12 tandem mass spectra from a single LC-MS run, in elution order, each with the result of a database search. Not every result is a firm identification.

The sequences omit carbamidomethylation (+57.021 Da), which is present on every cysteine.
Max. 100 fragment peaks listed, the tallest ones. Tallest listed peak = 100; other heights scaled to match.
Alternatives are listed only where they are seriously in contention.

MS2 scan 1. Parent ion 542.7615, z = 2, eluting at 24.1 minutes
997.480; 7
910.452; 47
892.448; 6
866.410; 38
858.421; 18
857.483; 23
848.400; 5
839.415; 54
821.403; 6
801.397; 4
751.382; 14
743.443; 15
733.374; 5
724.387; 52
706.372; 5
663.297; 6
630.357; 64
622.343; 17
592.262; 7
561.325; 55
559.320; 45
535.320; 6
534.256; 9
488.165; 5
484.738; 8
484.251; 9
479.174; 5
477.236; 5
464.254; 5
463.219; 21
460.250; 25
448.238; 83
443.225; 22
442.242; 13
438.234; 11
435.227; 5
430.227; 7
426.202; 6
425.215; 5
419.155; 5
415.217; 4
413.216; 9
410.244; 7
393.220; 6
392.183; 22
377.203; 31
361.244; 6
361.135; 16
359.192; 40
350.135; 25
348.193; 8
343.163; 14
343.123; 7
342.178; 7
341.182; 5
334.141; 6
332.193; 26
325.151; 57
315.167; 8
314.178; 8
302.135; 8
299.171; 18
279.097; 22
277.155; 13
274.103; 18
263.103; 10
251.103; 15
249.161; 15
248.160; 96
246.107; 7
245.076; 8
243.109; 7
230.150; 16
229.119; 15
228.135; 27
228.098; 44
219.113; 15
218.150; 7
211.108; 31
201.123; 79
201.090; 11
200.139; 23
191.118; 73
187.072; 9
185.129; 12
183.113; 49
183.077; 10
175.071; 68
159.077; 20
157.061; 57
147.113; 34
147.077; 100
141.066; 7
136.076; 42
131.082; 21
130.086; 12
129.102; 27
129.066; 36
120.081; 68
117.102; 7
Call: SSADYLAETK
Estimated confidence: high, 99%
Explained peaks:
mz,ion
129.102,y1-18
130.086,y1-17
131.082,internal SA-28
136.076,Imm-Y
141.066,internal SA-18
147.077,a2
147.113,y1
157.061,b2-18
159.077,internal SA
175.071,b2
185.129,internal LA
187.072,internal AD
228.098,b3-18
230.150,y2-18
246.107,b3
248.160,y2
249.161,internal YL-28
251.103,internal DY-28
274.103,internal SAD
277.155,internal YL
279.097,internal DY
302.135,internal AET
343.123,b4-18
348.193,internal YLA
350.135,internal ADY
359.192,y3-18
361.135,b4
377.203,y3
392.183,internal DYL
415.217,internal LAET
430.227,y4-18
448.238,y4
463.219,internal ADYL
477.236,internal YLAE
561.325,y5
706.372,y6-18
724.387,y6
821.403,y7-18
839.415,y7
892.448,y8-18
910.452,y8
997.480,y9
Likely interfering peptide: EVNLAVQNAK, 2+, precursor 543.30. Ions: y2 218.150, b2 229.119, y3 332.193, b3 343.163, y4 460.250, y5 559.320, y6 630.357, y7 743.443, y8 857.483

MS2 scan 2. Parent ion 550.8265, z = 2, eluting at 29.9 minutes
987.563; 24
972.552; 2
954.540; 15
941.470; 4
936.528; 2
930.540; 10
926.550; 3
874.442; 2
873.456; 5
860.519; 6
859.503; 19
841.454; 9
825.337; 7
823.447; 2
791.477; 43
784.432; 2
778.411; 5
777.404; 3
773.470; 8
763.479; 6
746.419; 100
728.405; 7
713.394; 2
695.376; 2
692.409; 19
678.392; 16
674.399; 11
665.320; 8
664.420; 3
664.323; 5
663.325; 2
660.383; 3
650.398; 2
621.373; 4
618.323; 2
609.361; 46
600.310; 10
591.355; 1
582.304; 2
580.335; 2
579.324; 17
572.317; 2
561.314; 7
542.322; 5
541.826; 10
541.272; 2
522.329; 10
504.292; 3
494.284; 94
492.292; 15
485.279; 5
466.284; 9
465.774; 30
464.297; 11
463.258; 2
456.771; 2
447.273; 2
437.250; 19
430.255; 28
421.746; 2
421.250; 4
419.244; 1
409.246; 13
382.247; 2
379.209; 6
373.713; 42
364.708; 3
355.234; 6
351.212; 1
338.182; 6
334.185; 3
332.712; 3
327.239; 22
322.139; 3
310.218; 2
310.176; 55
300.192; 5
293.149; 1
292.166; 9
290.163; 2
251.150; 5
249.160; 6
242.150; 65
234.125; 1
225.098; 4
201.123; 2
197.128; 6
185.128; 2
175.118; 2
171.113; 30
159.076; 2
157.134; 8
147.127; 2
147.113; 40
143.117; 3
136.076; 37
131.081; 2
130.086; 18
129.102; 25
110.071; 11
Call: LGAIHSLVYK
Estimated confidence: high, 99%
Explained peaks:
mz,ion
110.071,Imm-H
129.102,y1-18
130.086,y1-17
136.076,Imm-Y
143.117,a2
147.113,y1
157.134,internal AI-28
171.113,b2
185.128,internal AI
201.123,internal SL
225.098,internal HS
242.150,b3
251.150,internal IH
290.163,b6(2+)
292.166,y2-18
293.149,y2-17
300.192,internal SLV
310.176,y2
327.239,a4
338.182,internal IHS
355.234,b4
364.708,y6-18(2+)
373.713,y6(2+)
379.209,internal GAIH
409.246,y3
421.250,y7-18(2+)
421.746,y7-17(2+)
430.255,y7(2+)
437.250,internal HSLV
456.771,y8-18(2+)
463.258,internal SLVY
464.297,a5
465.774,y8(2+)
485.279,y9-18(2+)
492.292,b5
494.284,y9(2+)
522.329,y4
541.826,p-18(2+)
561.314,b6-18
579.324,b6
591.355,y5-18
609.361,y5
674.399,b7-18
692.409,b7
728.405,y6-18
746.419,y6
763.479,a8
773.470,b8-18
791.477,b8
859.503,y7
926.550,a9
930.540,y8
936.528,b9-18
954.540,b9
987.563,y9

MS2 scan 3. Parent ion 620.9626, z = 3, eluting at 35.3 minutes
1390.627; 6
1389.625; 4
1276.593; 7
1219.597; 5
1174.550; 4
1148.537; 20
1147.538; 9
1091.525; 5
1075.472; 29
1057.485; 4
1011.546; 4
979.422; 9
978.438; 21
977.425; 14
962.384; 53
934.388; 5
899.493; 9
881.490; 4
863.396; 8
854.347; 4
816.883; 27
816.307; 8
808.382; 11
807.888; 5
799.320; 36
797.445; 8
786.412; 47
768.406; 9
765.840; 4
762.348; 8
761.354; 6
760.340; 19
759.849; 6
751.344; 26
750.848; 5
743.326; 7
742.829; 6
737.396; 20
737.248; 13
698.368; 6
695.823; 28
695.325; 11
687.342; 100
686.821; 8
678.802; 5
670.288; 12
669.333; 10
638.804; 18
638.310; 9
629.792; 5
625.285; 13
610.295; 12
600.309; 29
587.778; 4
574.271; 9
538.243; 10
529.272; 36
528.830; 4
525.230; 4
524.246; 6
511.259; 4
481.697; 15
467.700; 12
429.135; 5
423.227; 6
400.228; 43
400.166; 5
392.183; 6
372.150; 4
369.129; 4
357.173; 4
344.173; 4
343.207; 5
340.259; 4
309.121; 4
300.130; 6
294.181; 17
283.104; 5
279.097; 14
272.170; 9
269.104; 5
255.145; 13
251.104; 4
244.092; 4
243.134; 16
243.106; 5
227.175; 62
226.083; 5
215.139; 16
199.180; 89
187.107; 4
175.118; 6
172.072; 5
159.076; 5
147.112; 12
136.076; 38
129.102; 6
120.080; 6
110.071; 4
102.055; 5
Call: MHCLGAEYLVSAEGAPR
Estimated confidence: high, 99%
Explained peaks:
mz,ion
102.055,Imm-E
110.071,Imm-H
136.076,Imm-Y
159.076,internal SA
175.118,y1
187.107,internal VS
255.145,y2-17
269.104,b2
272.170,y2
300.130,b5(2+)
343.207,y3
344.173,y7(2+)
400.166,b7(2+)
400.228,y4
429.135,b3
481.697,b8(2+)
511.259,y5-18
529.272,y5
538.243,b9(2+)
587.778,b10(2+)
600.309,y6
669.333,y7-18
670.288,b6
687.342,y7
750.848,b14-18(2+)
759.849,b14(2+)
768.406,y8-18
786.412,y8
799.320,b7
881.490,y9-18
899.493,y9
934.388,a8
962.384,b8
1075.472,b9
1174.550,b10

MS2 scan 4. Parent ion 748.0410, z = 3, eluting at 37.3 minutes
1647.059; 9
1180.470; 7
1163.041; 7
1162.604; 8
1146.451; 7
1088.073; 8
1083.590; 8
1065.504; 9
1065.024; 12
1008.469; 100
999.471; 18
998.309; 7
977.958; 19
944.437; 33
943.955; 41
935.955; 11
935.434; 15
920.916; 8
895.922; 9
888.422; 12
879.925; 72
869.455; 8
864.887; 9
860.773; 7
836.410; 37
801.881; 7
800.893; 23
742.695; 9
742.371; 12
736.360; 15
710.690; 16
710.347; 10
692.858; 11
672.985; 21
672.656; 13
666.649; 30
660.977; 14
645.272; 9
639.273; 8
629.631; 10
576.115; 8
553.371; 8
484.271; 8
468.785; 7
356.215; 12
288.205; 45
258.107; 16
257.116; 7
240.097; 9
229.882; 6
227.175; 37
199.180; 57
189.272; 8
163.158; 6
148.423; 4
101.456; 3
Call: LLEQSAESFLHVSHSSSDIR
Estimated confidence: high, 99%
Explained peaks:
mz,ion
199.180,a2
227.175,b2
240.097,internal EQ-18
258.107,internal EQ
288.205,y2
356.215,b3
484.271,b4
672.656,y18(3+)
672.985,y18(3+) M+1
692.858,y12(2+)
710.347,y19(3+)
736.360,y13(2+)
742.371,p-17(3+)
800.893,y14(2+)
836.410,y15(2+)
879.925,y16(2+)
888.422,y8
935.434,y17-17(2+)
943.955,y17(2+)
977.958,b18(2+)
999.471,y18-18(2+)
1008.469,y18(2+)
1065.024,y19(2+)

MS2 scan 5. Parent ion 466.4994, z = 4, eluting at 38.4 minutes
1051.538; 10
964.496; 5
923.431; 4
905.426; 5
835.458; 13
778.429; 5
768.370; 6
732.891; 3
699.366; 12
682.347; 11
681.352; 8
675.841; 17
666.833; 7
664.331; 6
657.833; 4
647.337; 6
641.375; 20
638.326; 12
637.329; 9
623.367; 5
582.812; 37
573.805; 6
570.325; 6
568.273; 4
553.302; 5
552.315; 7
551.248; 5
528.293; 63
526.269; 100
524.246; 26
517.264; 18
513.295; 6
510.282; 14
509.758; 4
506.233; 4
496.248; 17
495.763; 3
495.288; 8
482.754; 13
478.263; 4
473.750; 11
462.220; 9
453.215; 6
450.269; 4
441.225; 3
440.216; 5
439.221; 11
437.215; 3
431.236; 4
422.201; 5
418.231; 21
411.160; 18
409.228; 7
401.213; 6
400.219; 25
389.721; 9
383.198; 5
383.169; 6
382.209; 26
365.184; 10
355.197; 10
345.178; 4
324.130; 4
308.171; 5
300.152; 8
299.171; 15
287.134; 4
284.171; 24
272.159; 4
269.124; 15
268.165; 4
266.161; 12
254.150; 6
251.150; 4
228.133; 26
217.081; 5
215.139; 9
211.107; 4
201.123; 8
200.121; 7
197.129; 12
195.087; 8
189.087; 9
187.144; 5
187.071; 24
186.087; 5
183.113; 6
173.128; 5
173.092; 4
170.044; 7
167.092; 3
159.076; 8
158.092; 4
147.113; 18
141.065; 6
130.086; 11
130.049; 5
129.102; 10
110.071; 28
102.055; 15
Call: LNATLGEISEGHLPFHK
Estimated confidence: high, 99%
Explained peaks:
mz,ion
102.055,Imm-E
110.071,Imm-H
129.102,y1-18
130.086,y1-17
147.113,y1
158.092,internal NA-28
159.076,internal GE-28
167.092,internal GH-28
173.092,internal AT
173.128,internal IS-28
183.113,internal IS-18
186.087,internal NA
187.071,internal GE
187.144,internal TL-28
189.087,internal SE-28
195.087,internal GH
197.129,internal TL-18
201.123,internal IS
211.107,b2-17
215.139,internal TL
217.081,internal SE
228.133,b2
251.150,internal HL
254.150,internal TLG-18
266.161,y2-18
269.124,internal NAT-18
272.159,internal TLG
284.171,y2
287.134,internal NAT
299.171,b3
300.152,internal LGE
308.171,internal GHL
324.130,internal EGH
382.209,b4-18
389.721,y6(2+)
400.219,b4
411.160,internal SEGH
418.231,y7(2+)
431.236,y3
437.215,internal EGHL
473.750,y8-18(2+)
482.754,y8(2+)
495.288,b5-18
510.282,y4-18
513.295,b5
517.264,y9-18(2+)
526.269,y9(2+)
528.293,y4
552.315,b6-18
553.302,b6-17
570.325,b6
573.805,y10-18(2+)
582.812,y10(2+)
638.326,y11-18(2+)
641.375,y5
647.337,y11(2+)
666.833,y12-18(2+)
675.841,y12(2+)
681.352,b7-18
682.347,b7-17
699.366,b7
778.429,y6
835.458,y7
964.496,y8
1051.538,y9

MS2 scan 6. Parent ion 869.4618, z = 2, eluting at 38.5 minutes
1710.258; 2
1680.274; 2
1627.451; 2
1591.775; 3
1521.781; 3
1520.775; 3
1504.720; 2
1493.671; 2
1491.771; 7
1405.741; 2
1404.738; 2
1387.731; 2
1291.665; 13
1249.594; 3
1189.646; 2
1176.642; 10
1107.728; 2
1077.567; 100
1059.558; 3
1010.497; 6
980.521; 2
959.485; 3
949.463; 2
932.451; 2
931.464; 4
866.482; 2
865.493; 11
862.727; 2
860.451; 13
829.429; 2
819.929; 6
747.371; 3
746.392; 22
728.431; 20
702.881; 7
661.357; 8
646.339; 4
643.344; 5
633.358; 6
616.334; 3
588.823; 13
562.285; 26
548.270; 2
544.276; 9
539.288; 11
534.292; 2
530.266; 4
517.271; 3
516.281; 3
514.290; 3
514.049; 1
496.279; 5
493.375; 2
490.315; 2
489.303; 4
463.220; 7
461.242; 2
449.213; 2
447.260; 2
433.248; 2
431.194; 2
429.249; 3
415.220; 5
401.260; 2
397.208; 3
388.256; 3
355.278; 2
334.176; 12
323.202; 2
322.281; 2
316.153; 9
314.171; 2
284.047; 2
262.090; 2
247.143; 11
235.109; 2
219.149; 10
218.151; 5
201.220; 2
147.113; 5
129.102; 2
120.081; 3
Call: VFSLDVPDHPAATGLAK
Estimated confidence: high, 99%
Explained peaks:
mz,ion
120.081,Imm-F
129.102,y1-18
147.113,y1
218.151,y2
219.149,a2
235.109,internal FS
247.143,b2
316.153,internal SLD
334.176,b3
388.256,y4
415.220,internal SLDV
429.249,b4-18
433.248,y9(2+)
447.260,b4
449.213,internal VPDH
463.220,internal FSLD
489.303,y5
534.292,a5
539.288,y11(2+)
544.276,b5-18
562.285,b5
588.823,y12(2+)
633.358,a6
643.344,b6-18
646.339,y13(2+)
661.357,b6
702.881,y14(2+)
728.431,y8
746.392,y15(2+)
819.929,y16(2+)
860.451,p-18(2+)
865.493,y9
980.521,y10
1010.497,b9
1059.558,y11-18
1077.567,y11
1176.642,y12
1291.665,y13
1387.731,y14-17
1404.738,y14
1405.741,y14 M+1
1491.771,y15
1520.775,b15
1521.781,b15 M+1

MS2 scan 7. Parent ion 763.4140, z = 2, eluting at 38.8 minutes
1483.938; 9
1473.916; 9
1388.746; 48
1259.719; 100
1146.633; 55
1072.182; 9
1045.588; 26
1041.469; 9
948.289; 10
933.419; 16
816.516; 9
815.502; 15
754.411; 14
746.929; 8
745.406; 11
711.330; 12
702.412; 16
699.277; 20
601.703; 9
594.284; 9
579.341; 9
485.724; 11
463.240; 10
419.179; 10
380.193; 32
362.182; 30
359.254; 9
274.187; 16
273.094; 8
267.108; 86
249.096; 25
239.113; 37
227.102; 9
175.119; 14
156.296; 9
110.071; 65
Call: HEITTEIVSLEVR
Estimated confidence: high, 99%
Explained peaks:
mz,ion
110.071,Imm-H
175.119,y1
239.113,a2
249.096,b2-18
267.108,b2
274.187,y2
362.182,b3-18
380.193,b3
702.412,y6
711.330,b6
754.411,p-18(2+)
815.502,y7
1045.588,y9
1146.633,y10
1259.719,y11

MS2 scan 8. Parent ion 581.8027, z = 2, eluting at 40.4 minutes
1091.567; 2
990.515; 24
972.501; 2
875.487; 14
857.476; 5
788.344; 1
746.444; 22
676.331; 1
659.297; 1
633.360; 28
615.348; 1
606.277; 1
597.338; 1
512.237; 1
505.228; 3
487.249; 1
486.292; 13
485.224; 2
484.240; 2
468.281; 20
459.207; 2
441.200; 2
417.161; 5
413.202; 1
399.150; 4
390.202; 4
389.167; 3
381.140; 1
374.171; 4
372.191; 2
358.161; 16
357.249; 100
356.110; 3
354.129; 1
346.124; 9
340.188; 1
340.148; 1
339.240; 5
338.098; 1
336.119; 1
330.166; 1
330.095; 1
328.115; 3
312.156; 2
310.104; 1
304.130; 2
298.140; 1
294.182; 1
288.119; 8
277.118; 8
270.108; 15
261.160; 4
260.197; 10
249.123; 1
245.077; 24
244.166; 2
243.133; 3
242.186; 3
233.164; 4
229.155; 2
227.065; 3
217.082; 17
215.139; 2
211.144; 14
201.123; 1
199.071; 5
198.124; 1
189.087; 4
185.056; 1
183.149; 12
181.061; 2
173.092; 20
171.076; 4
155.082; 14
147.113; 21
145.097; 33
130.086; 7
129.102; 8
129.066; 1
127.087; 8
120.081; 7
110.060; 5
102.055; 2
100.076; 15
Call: ATDELFEPLK
Estimated confidence: high, 99%
Explained peaks:
mz,ion
102.055,Imm-E
120.081,Imm-F
129.102,y1-18
130.086,y1-17
145.097,a2
147.113,y1
155.082,b2-18
173.092,b2
183.149,internal PL-28
189.087,internal TD-28
199.071,internal TD-18
211.144,internal PL
215.139,internal EL-28
217.082,internal TD
227.065,internal DE-18
233.164,internal LF-28
242.186,y2-18
243.133,internal EL
245.077,internal DE
249.123,internal FE-28
260.197,y2
261.160,internal LF
270.108,b3-18
277.118,internal FE
288.119,b3
328.115,internal TDE-18
339.240,y3-18
340.148,internal DEL-18
340.188,internal EPL
346.124,internal TDE
357.249,y3
358.161,internal DEL
372.191,internal ELF-18
374.171,internal FEP
389.167,a4
390.202,internal ELF
399.150,b4-18
417.161,b4
459.207,internal TDEL
468.281,y4-18
486.292,y4
487.249,y8-17(2+)
505.228,internal DELF
512.237,b5-18
615.348,y5-18
633.360,y5
659.297,b6-18
746.444,y6
788.344,b7-18
857.476,y7-18
875.487,y7
972.501,y8-18
990.515,y8
1091.567,y9

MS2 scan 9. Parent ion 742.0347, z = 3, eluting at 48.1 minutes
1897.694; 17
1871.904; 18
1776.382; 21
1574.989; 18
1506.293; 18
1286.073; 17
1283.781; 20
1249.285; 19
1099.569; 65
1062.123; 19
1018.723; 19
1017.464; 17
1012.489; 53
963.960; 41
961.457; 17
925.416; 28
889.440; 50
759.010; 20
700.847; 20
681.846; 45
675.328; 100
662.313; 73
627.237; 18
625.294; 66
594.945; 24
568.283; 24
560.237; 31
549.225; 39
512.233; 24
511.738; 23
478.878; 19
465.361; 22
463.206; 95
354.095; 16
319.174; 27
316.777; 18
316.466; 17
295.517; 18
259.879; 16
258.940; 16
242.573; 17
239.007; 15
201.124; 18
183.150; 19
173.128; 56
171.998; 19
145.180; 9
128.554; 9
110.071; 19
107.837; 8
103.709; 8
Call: SLPPYSDIHDPLNILDDSGR
Estimated confidence: fairly high, 90%
Explained peaks:
mz,ion
110.071,Imm-H
173.128,a2
201.124,b2
319.174,y3
549.225,y5
560.237,internal PPYSD
662.313,y6
675.328,y18(3+)
889.440,y8
963.960,y17(2+)
1012.489,y18(2+)
1099.569,y10

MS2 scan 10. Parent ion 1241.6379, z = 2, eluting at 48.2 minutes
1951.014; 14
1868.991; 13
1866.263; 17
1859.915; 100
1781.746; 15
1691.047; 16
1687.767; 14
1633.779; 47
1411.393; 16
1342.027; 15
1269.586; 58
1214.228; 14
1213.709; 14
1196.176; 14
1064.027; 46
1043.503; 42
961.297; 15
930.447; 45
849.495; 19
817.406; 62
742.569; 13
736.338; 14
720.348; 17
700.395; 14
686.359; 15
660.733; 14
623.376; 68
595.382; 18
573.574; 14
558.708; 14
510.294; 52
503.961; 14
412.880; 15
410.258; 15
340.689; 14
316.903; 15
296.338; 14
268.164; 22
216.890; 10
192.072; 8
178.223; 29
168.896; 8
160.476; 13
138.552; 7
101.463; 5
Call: LELPAVPEPPAVPEPPEGLDSGSGK
Estimated confidence: fairly high, 90%
Explained peaks:
mz,ion
268.164,internal PAV
595.382,a6
623.376,b6
720.348,y8
817.406,y17(2+)
930.447,y19(2+)
1043.503,y11
1064.027,y22(2+)
1269.586,y13
1633.779,y17
1859.915,y19

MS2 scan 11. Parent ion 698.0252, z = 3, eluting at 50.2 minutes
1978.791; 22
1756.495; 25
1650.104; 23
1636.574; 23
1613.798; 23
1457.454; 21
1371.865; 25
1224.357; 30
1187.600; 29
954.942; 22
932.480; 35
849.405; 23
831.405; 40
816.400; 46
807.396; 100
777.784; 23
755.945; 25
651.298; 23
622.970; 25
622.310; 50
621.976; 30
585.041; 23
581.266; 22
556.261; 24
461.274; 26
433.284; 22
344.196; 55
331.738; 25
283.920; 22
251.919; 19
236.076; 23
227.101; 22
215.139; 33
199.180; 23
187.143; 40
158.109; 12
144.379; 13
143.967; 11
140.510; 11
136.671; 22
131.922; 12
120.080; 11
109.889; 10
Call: LTFVPESLENLYQTYFK
Estimated confidence: low, 60%
Explained peaks:
mz,ion
120.080,Imm-F
187.143,a2
215.139,b2
344.196,b3-18
433.284,a4
461.274,b4
556.261,internal PESLE
807.396,y13-18(2+)
816.400,y13(2+)
831.405,y6-18
849.405,y6
1613.798,y13-18

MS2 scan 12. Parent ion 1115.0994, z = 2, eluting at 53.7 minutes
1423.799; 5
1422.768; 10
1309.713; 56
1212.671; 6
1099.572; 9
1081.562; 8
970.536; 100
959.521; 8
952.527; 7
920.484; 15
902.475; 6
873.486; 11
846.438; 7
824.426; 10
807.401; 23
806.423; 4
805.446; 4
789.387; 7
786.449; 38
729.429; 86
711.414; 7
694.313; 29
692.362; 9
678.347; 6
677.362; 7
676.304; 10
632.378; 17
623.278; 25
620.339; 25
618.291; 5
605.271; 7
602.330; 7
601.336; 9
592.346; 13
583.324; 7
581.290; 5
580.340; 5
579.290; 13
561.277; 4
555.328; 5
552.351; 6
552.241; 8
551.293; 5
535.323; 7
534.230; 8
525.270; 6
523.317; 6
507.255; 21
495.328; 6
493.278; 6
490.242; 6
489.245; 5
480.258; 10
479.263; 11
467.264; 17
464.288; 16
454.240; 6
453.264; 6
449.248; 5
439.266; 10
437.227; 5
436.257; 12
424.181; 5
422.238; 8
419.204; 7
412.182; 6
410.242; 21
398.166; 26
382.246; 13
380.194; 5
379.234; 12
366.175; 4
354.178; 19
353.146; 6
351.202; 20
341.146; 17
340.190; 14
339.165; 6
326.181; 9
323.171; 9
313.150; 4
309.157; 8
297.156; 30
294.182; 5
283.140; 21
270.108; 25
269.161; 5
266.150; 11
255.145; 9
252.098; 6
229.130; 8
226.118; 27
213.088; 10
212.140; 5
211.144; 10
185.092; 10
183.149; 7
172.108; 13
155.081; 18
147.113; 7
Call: DPGAGPGAALLPLEPSGPPALGFK
Estimated confidence: high, 99%
Explained peaks:
mz,ion
147.113,y1
155.081,internal PG
183.149,internal LP-28
185.092,a2
211.144,internal LP
213.088,b2
226.118,internal PGA
252.098,b3-18
266.150,internal PPA
270.108,b3
283.140,internal PGAG
294.182,y2
297.156,internal PGAA
313.150,a4
323.171,internal GPPA
339.165,internal PSGP
341.146,b4
351.202,y3
379.234,internal PPAL
380.194,internal PGAGP
398.166,b5
410.242,internal PGAAL
436.257,internal PPALG
464.288,y4
507.255,internal PSGPPA
534.230,b7-18
535.323,y5
552.241,b7
581.290,internal PLEPSG
583.324,internal PPALGF
605.271,b8-18
623.278,b8
632.378,y6
676.304,b9-18
694.313,b9
729.429,y7
786.449,y8
789.387,b10-18
807.401,b10
873.486,y9
902.475,b11-18
920.484,b11
952.527,y10-18
970.536,y10
1081.562,y11-18
1099.572,y11
1212.671,y12
1309.713,y13

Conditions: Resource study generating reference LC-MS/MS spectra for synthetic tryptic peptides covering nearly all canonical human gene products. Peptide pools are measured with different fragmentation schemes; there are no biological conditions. Sample conditions: run type: standard. Ions fragmented via HCD. Source: synthetic peptides.